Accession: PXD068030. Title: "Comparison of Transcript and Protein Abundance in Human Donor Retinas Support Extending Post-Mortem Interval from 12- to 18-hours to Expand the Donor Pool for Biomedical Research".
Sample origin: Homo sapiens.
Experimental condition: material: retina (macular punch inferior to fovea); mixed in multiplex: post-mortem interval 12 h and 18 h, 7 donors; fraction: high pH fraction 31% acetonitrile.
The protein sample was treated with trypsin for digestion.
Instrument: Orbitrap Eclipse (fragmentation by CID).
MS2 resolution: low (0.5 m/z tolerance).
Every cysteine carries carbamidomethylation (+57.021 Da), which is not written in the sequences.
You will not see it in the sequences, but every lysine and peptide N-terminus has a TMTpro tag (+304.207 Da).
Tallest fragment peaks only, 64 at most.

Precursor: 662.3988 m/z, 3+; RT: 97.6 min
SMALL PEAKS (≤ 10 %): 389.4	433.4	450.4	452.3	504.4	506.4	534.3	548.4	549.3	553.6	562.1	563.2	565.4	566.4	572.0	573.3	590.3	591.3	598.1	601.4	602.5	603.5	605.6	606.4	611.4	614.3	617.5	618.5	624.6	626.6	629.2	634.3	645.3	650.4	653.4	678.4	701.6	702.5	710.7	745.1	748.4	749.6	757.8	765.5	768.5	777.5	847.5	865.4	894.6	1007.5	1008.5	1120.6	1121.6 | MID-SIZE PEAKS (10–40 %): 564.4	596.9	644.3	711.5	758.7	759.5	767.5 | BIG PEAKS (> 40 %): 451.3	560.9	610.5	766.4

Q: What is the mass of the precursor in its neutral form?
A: Take the m/z, subtract 1.00728, multiply what remains by 3, and you get 1984.175 Da.

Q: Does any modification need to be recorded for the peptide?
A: Nope.

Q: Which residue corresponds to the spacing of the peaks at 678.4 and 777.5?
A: With a residue mass of 99.1, valine (V) matches the gap of 99.1.

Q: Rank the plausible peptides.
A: LFLVDDLVDSLK
Estimated confidence: 0.99

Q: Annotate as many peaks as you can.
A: 433.4 -> y5^2+ or y1-H2O; 451.3 -> y1; 452.3 -> y1 13C; 560.9 -> b7^2+; 564.4 -> y2; 610.5 -> b8^2+; 634.3 -> y3-NH3; 678.4 -> b3; 711.5 -> b10^2+; 748.4 -> y4-H2O; 758.7 -> b11-H2O^2+; 759.5 -> b4-H2O; 766.4 -> y4; 767.5 -> y4 13C; 777.5 -> b4; 847.5 -> y5-H2O; 865.4 -> y5; 1007.5 -> b6; 1008.5 -> b6 13C; 1120.6 -> b7; 1121.6 -> b7 13C

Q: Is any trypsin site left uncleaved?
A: It has none.